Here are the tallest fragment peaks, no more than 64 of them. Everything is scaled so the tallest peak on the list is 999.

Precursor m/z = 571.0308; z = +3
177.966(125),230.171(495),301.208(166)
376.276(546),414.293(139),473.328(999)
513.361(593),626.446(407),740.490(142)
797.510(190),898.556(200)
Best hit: (tmt)-ALVLNGTLVQPK(tmt)
Match probability: 99%
Chemical formula: C73[13C]8H141N17[15N]2O20 | Mass error: -6.1 ppm | Intensity explained: 97% | Bond coverage: 9 of 11 | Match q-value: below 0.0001 | Precursor neutral mass: 1710.071 Da | Residues whose order the peaks leave open: L8-Q10
Peak identities: 230.171 [tag ion], 301.208 [b1], 376.276 [y1], 414.293 [b2], 473.328 [y2], 513.361 [b3], 626.446 [b4], 740.490 [b5], 797.510 [b6], 898.556 [b7]

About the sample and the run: Sample from Danio rerio. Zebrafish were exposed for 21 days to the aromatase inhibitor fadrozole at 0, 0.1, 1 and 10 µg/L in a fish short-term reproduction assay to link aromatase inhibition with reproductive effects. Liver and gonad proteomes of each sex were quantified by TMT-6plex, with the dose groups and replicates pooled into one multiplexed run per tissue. Conditions of this sample: material: testis; time: 21 days exposure. The digestion used trypsin. These spectra were measured on Q Exactive.